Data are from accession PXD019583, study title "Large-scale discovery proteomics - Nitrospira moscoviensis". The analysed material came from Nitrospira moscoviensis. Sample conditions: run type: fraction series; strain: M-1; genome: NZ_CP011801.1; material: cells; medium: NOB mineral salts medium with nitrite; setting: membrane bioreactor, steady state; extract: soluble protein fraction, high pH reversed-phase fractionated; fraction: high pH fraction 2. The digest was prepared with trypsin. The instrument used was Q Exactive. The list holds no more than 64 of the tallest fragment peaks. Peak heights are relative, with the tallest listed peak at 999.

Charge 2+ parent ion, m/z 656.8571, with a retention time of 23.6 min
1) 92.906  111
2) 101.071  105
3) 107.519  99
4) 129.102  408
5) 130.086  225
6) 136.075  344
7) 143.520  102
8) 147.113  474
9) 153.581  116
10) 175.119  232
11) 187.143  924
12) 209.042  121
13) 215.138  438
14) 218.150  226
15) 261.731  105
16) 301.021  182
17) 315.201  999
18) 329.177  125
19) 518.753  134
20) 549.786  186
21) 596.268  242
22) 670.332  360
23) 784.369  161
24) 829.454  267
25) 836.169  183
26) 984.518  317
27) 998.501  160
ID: TLNPDKTIDPAK (90%)
PTMs: none
Elemental formula: C57H97N15O20
Theoretical neutral mass: 1311.7034 Da
Precursor mass error: -2.9 ppm
Bond coverage: 5 of 11
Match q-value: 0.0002
Source protein: Putative ferredoxin-like protein YfhL (yfhL, A0A0K2GJ12)
Position in protein: 97-108
Fragment annotation: 147.113 = y1 | 218.150 = y2 | 315.201 = y3 | 984.518 = y9 | 549.786 = y10++ | 215.138 = b2 | 329.177 = b3 | 998.501 = b9 | 129.102 = y1-H2O | 130.086 = y1-NH3 | 187.143 = a2 | 670.332 = internal-PDKTID